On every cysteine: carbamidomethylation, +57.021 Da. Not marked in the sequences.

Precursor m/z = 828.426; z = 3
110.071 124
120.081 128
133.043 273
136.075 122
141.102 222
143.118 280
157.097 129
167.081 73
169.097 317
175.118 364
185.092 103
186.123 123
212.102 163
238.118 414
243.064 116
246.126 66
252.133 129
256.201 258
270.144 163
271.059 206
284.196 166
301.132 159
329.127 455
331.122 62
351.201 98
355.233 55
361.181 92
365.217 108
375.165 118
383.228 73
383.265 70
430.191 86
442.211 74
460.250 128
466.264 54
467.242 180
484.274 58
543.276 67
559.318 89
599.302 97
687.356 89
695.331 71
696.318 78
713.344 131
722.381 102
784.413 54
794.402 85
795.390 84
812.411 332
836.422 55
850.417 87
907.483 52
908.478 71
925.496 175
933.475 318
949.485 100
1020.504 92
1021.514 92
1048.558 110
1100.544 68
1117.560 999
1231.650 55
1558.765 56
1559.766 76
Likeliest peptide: PATITDNVIPACLPSPNYVVADR
Certainty: near certain, 99%
Also possible: none
Chemical formula: C109H175N29O35S; Explained intensity: 71%; Bonds covered: 17 of 22; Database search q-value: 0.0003; Source protein: Plasminogen (Plg, Q01177); Measured neutral mass: 2482.256 Da; Order taken from the database: P1-A2, P10-L13, A21-D22
Fragment ions:
110.071 124 ?
120.081 128 ?
133.043 273 immonium C(cam)
136.075 122 immonium Y
141.102 222 a2
143.118 280 ?
157.097 129 PS-CO internal
167.081 73 PS-H2O internal
169.097 317 b2
175.118 364 y1
185.092 103 PS internal
186.123 123 ?
212.102 163 PN internal
238.118 414 ?
243.064 116 ?
246.126 66 ?
252.133 129 b3-H2O
256.201 258 ?
270.144 163 b3
271.059 206 ?
284.196 166 ?
301.132 159 ?
329.127 455 PAC internal
331.122 62 TDN internal
351.201 98 ?
355.233 55 a4
361.181 92 y3
365.217 108 b4-H2O
375.165 118 PNY internal
383.228 73 b4
383.265 70 ?
430.191 86 TDNV internal
442.211 74 IPAC internal
460.250 128 y4
466.264 54 b5-H2O
467.242 180 y8^2
484.274 58 b5
543.276 67 ?
559.318 89 y5
599.302 97 b6
687.356 89 ?
695.331 71 b7-H2O
696.318 78 b7-NH3
713.344 131 b7
722.381 102 y6
784.413 54 a8
794.402 85 b8-H2O
795.390 84 b8-NH3
812.411 332 b8
836.422 55 y7
850.417 87 ?
907.483 52 b9-H2O
908.478 71 b9-NH3
925.496 175 b9
933.475 318 y8
949.485 100 ?
1020.504 92 y9
1021.514 92 y9 iso1
1048.558 110 ?
1100.544 68 y10-NH3
1117.560 999 y10
1231.650 55 ?
1558.765 56 y14
1559.766 76 y14 iso1

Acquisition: Species: Rattus norvegicus. Sample details: method: nanoLC-MS/MS, data-dependent acquisition, label-free. Protease: trypsin.